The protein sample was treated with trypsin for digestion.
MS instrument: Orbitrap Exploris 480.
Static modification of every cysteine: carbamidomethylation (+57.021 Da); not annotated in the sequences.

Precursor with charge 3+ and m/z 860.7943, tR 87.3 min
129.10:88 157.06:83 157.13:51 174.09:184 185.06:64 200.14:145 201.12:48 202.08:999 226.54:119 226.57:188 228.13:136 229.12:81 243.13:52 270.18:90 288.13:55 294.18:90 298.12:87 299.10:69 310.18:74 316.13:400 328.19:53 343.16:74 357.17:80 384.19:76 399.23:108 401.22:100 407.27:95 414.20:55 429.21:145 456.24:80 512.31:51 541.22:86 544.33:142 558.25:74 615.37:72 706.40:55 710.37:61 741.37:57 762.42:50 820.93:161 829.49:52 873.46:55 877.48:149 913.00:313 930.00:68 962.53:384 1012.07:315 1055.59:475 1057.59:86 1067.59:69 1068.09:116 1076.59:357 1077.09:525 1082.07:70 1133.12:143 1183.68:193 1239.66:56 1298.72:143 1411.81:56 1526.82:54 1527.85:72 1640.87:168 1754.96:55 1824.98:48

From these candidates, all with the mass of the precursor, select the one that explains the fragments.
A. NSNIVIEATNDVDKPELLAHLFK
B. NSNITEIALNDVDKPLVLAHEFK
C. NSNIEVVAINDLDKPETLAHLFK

(C)

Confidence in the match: 0.99
Ions assigned:
294.18  y2
407.27  y3
544.33  y4
615.37  y5
829.49  y7
1055.59  y9
1183.68  y10
1298.72  y11
1411.81  y12
706.40  y12²⁺
1526.82  y13
1640.87  y14
820.93  y14²⁺
877.48  y15²⁺
1824.98  y16
913.00  y16²⁺
962.53  y17²⁺
1012.07  y18²⁺
1076.59  y19²⁺
1133.12  y20²⁺
202.08  b2
316.13  b3
429.21  b4
558.25  b5
129.10  y1-H2O
1067.59  y19-H2O²⁺
1068.09  y19-NH3²⁺
185.06  b2-NH3
298.12  b3-H2O
299.10  b3-NH3
541.22  b5-NH3
174.09  a2
288.13  a3
401.22  a4
200.14  internal NI-CO
201.12  internal EV-CO
228.13  internal NI
229.12  internal EV
243.13  internal IE
270.18  internal VVA
310.18  internal EVV-H2O
328.19  internal EVV
343.16  internal IND
357.17  internal NIE
399.23  internal EVVA
414.20  internal AIND